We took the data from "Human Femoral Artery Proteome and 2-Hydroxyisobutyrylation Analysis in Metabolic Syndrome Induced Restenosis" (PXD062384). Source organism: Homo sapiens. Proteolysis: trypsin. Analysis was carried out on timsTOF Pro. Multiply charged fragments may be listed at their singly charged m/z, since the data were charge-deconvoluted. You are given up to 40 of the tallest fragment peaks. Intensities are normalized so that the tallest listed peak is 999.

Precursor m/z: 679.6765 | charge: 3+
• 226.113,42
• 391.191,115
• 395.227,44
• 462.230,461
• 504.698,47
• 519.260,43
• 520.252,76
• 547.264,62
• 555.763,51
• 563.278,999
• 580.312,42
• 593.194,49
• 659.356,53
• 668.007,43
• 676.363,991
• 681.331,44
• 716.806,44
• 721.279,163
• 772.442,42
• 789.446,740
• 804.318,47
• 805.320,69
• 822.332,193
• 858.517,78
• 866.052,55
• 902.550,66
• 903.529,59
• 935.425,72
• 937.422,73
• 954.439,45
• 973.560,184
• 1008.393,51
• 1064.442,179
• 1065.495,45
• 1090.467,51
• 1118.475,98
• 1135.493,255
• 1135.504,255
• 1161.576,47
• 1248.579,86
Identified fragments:
391.191: y3+
462.230: y4+
563.278: y5+
676.363: y6+
789.446: y7+
395.227: y7++
973.560: y9+
721.279: b6+
822.332: b7+
935.425: b8+
1064.442: b9+
1135.493: b10+
1248.579: b11+
681.331: b12++
804.318: b7-H2O+
1118.475: b10-NH3+
Leading candidate: KTC[Carbamidomethyl]ESDTLEALLLTASER
How sure: 99%
Mods: carbamidomethylation on C3; Calculated monoisotopic mass: 2036.0096 Da; Precursor error: -0.9 ppm; Share of listed intensity explained: 76%; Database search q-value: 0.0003; Source protein: UDP-glucose:glycoprotein glucosyltransferase 1 (UGGT1, Q9NYU2); Position in protein: 157-174; Residues whose order the peaks leave open: K1-D6, S16-R18